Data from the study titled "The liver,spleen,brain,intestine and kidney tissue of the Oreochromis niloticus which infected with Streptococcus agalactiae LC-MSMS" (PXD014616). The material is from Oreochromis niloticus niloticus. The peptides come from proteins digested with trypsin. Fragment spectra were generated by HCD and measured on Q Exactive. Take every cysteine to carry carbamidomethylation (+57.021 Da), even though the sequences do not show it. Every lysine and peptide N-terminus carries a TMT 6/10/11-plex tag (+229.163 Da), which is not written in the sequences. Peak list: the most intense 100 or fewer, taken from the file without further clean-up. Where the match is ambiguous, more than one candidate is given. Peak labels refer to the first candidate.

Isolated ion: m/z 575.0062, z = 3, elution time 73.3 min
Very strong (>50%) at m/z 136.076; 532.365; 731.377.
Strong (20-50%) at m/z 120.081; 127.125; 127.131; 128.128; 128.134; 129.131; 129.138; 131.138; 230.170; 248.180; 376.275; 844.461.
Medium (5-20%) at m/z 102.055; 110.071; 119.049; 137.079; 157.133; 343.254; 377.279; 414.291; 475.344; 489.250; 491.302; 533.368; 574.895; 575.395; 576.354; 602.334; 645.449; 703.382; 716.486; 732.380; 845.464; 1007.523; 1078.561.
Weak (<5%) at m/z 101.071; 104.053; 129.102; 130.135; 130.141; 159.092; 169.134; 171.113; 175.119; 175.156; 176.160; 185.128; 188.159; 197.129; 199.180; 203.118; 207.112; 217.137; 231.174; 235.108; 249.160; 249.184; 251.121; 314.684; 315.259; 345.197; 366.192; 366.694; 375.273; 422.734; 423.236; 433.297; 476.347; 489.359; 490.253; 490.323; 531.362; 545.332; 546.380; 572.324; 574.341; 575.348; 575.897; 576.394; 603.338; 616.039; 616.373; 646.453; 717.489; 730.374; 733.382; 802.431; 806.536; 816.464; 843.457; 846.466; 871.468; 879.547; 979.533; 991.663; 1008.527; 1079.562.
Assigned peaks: 376.275 y1, 475.344 y2, 532.365 y3, 645.449 y4, 716.486 y5, 879.547 y6, 345.197 b1, 489.250 b3, 602.334 b4, 731.377 b5, 844.461 b6, 1007.523 b7, 1078.561 b8, 574.341 a4, 703.382 a5, 816.464 a6, 979.533 a7, 157.133 AI-CO internal, 171.113 GI internal, 185.128 AI internal, 207.112 YA-CO internal, 235.108 YA internal, 102.055 immonium E, 136.076 immonium Y, 230.170 cleaved tag, 127.125 tag reporter, 127.131 tag reporter, 128.128 tag reporter, 128.134 tag reporter, 129.131 tag reporter, 129.138 tag reporter, 130.135 tag reporter, 130.141 tag reporter, 131.138 tag reporter, 137.079 immonium Y isotope, 231.174 cleaved tag isotope, 377.279 y1 isotope, 476.347 y2 isotope, 490.253 b3 isotope, 533.368 y3 isotope, 575.348 a4 isotope, 603.338 b4 isotope, 646.453 y4 isotope, 717.489 y5 isotope, 732.380 b5 isotope, 733.382 b5 2nd isotope, 845.464 b6 isotope, 846.466 b6 2nd isotope, 1008.527 b7 isotope, 1079.562 b8 isotope
Suggested sequence: DSGIELYAIGVK
Posterior probability: 0.99
PTMs: only the fixed ones; Mass error: -0.1 ppm; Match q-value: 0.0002